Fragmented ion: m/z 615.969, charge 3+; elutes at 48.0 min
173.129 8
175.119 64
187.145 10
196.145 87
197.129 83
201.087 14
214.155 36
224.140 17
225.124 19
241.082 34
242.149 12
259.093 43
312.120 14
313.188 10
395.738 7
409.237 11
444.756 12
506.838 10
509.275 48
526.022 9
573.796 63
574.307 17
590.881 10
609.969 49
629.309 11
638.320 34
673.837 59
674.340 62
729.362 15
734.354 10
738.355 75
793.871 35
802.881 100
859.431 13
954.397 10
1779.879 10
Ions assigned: 175.119 (y1), 201.087 (int(EA)), 214.155 (a2), 224.140 (b2-18), 225.124 (b2-17), 241.082 (int(EE-18)), 242.149 (b2), 259.093 (int(EE)), 409.237 (y7(2+)), 444.756 (y8(2+)), 509.275 (y9(2+)), 573.796 (y10(2+)), 609.969 (parent-18(3+)), 629.309 (y11-18(2+)), 638.320 (y11(2+)), 673.837 (y12(2+)), 674.340 (y12(2+) isotope), 729.362 (y13-18(2+)), 738.355 (y13(2+)), 793.871 (y14-18(2+)), 802.881 (y14(2+)), 859.431 (y15(2+))
Top hit: QLEEAEEEASRAQTVR, probability 99%
PTMs: none | Formula: C74H124N24O31 | Calculated mass: 1844.8864 Da | Backbone bonds with an ion: 10 of 15 | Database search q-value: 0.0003 | Order not shown by the fragments: S10-V15

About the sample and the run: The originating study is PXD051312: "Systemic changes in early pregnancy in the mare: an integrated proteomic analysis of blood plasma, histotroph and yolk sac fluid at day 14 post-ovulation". The sample derives from Equus caballus. For digestion, trypsin was used. Spectra were acquired by HCD fragmentation.